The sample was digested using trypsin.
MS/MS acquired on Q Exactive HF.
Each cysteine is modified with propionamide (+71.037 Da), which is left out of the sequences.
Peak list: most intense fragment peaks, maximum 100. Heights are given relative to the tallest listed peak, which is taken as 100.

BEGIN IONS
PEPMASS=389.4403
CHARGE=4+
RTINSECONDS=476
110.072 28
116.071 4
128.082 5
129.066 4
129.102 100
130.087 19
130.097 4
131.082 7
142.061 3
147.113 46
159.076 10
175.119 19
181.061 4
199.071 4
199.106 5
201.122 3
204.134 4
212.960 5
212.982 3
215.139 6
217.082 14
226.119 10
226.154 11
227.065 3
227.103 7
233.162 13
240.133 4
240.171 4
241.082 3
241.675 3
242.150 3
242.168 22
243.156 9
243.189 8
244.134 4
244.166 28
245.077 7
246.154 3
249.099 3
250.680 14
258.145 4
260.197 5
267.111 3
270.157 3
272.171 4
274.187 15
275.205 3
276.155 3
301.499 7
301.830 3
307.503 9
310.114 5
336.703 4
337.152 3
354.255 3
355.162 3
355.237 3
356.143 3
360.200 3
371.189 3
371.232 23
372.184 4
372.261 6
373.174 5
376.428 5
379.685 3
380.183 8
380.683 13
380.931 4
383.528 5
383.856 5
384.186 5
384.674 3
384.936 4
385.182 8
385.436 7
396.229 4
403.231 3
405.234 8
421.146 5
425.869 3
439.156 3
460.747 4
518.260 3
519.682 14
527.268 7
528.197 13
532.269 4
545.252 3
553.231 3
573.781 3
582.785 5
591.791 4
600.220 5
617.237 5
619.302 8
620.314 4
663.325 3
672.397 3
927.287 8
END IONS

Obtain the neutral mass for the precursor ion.
Using (m/z − 1.00728) × 4, the mass is 1553.732 Da.

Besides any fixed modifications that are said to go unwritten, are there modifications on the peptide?
Modifications to report: none.

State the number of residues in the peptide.
Peptide length = 13 residues.

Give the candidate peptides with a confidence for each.
KDEEDEHGDKKPK
ID confidence: secure
Could also be: -

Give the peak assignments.
147.113 y1
244.166 y2
372.261 y3
250.680 y4 2+
672.397 y6
336.703 y6 2+
405.234 y7 2+
527.268 y9 2+
591.791 y10 2+
373.174 b3
617.237 b5
528.197 b9 2+
129.102 y1-H2O
130.087 y1-NH3
226.154 y2-H2O
355.237 y3-NH3
242.168 y4-NH3 2+
396.229 y7-H2O 2+
460.747 y8-H2O 2+
518.260 y9-H2O 2+
582.785 y10-H2O 2+
226.119 b2-H2O
227.103 b2-NH3
355.162 b3-H2O
356.143 b3-NH3
600.220 b5-NH3
519.682 b9-NH3 2+
384.936 prec-H2O 4+
385.182 prec-NH3 4+
310.114 HGD internal
439.156 DEHG internal
110.072 immonium H
385.436 prec-NH3 4+ iso1

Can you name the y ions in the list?
y1, y2, y3, y4, y6, y7, y9 and y10.

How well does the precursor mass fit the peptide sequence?
By calculation the m/z is 389.4403, which means an error of 0.0 ppm.

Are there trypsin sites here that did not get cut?
Missed after K1 and K10; count 2.